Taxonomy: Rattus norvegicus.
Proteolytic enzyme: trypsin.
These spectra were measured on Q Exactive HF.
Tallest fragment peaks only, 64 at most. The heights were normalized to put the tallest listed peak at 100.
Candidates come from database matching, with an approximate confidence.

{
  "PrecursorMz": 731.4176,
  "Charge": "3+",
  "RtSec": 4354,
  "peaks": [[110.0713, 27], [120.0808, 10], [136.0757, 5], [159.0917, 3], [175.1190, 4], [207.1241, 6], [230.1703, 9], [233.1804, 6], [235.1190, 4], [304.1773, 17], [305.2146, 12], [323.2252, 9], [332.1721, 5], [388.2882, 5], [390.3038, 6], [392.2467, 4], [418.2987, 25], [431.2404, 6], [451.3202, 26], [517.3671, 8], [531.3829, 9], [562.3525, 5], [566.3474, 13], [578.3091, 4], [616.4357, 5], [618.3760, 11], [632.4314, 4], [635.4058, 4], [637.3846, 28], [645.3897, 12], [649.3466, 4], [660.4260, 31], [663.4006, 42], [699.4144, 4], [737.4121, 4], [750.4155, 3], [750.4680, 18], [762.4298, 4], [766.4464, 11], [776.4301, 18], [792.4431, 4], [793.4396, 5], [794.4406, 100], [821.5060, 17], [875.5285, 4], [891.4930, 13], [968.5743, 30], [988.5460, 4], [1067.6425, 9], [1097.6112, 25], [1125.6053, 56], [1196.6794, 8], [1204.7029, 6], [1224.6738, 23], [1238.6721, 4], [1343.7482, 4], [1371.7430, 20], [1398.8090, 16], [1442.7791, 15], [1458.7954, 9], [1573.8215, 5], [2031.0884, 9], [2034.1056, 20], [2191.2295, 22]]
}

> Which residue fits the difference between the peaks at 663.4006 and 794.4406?
The separation is 131.0400, consistent with methionine (M) at residue mass 131.0405.

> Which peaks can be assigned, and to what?
mz,ion
794.4406,b5
1125.6053,b8
663.4006,b4
968.5743,y6
637.3846,y3
110.0713,immonium H
451.3202,y1
1097.6112,a8
1224.6738,b9
1371.7430,b10
750.4680,y4
776.4301,b5-H2O
821.5060,y5
1398.8090,y10
1442.7791,b11
566.3474,y2
891.4930,b6
305.2146,cleaved tag
645.3897,b4-H2O
766.4464,a5
120.0808,immonium F
1067.6425,y7
1196.6794,a9
1204.7029,y8
207.1241,int PH-CO
431.2404,int PPHV
332.1721,int PPH
562.3525,b3
392.2467,b1
649.3466,int PPHVFA
235.1190,int PH
578.3091,int PPHVF
988.5460,b7
635.4058,a4
1343.7482,a10

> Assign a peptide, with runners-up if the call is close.
[TMTpro]-SLGTMPPHVFAIADK[TMTpro] (near certain)

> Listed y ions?
y1, y2, y3, y4, y5, y6, y7, y8 and y10.

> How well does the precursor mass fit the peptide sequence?
The computed m/z is 731.4180; the error is therefore -0.5 ppm.